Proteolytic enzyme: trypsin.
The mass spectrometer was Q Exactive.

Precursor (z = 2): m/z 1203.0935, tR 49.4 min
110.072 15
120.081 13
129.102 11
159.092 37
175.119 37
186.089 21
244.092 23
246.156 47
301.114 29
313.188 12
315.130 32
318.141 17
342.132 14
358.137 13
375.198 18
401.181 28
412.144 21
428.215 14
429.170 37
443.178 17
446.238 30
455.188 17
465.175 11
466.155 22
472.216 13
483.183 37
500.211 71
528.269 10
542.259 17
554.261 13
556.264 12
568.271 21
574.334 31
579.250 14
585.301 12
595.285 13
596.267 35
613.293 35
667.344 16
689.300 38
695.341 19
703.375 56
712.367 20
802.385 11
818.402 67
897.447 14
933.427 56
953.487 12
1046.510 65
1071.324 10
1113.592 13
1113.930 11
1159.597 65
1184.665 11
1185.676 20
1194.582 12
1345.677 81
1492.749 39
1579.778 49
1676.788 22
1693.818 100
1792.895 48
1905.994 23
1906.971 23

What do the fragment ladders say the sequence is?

Converting the precursor at m/z 1203.0935 (2+) to neutral mass gives 2404.172 Da.

The y-ion series, read from the C-terminus, with a start of 19.018 (water plus a proton):
y1 175.119: +156.101 = R
y2 246.156: +71.037 = A
y3 375.198: +129.042 = E
y4 446.238: +71.040 = A
y5 574.334: +128.096 = K
y6 703.375: +129.041 = E
y7 818.402: +115.027 = D
y8 933.427: +115.025 = D
y9 1046.510: +113.083 = L/I
y10 1159.597: +113.087 = L/I
y11 1345.677: +186.080 = W
y12 1492.749: +147.072 = F
y13 1579.778: +87.029 = S
y14 1693.818: +114.040 = N
y15 1792.895: +99.077 = V
y16 1905.994: +113.099 = L/I
Last y ion to MH+: 499.19 = an unread stretch

We read the b series from the N-terminus, starting from a proton (1.007):
b2 186.089: +185.082 = a gap that could be A + N, or G + Q
b3 301.114: +115.025 = D
b4 429.170: +128.056 = Q
b5 500.211: +71.041 = A
b6 613.293: +113.082 = L/I
b7 712.367: +99.074 = V

The steps fix <gap 185.082>DQALVNSFWLLDDEKAEAR, where a mass stands for residues that they leave open. L is written for L/I.

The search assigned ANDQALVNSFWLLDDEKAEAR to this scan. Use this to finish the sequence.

185.082 = AN (calculated 185.080)
Calculated mass 2404.166 Da; observed 2404.172 Da.

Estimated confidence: secure
Labelled peaks: 120.081: imm F | 159.092: imm W | 175.119: y1 | 186.089: b2 | 244.092: DQ internal | 246.156: y2 | 301.114: b3 | 313.188: QAL internal | 315.130: DQA internal | 358.137: NDQ internal | 375.198: y3 | 401.181: a4 | 412.144: b4-NH3 | 428.215: DQAL internal | 429.170: b4 | 446.238: y4 | 472.216: a5 | 483.183: b5-NH3 | 500.211: b5 | 574.334: y5 | 585.301: a6 | 595.285: b6-H2O | 596.267: b6-NH3 | 613.293: b6 | 695.341: b7-NH3 | 703.375: y6 | 712.367: b7 | 818.402: y7 | 933.427: y8 | 953.487: y16++ | 1046.510: y9 | 1159.597: y10 | 1194.582: p-NH3++ | 1345.677: y11 | 1492.749: y12 | 1579.778: y13 | 1676.788: y14-NH3 | 1693.818: y14 | 1792.895: y15 | 1905.994: y16